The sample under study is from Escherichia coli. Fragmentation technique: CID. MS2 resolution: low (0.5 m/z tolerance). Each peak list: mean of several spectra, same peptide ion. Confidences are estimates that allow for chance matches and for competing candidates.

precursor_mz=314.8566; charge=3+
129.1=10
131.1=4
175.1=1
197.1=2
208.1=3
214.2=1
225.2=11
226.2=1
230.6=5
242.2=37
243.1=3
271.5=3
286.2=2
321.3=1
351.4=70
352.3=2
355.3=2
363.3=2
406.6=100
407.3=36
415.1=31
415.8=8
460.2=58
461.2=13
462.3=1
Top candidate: LQLKPGMR
P(correct): 0.99
Modified residues: none
Molecular formula: C41H75N13O10S
Monoisotopic mass: 941.5481 Da
Bonds covered: 5 of 7
Taxon: Escherichia coli
Peak annotations: {"b2-NH3": 225.2, "y4++": 230.6, "b2 or b4++": 242.2, "y6++": 351.4, "b3": 355.3, "y3": 363.3, "y7++": 415.1, "y4": 460.2, "y4 13C": 461.2}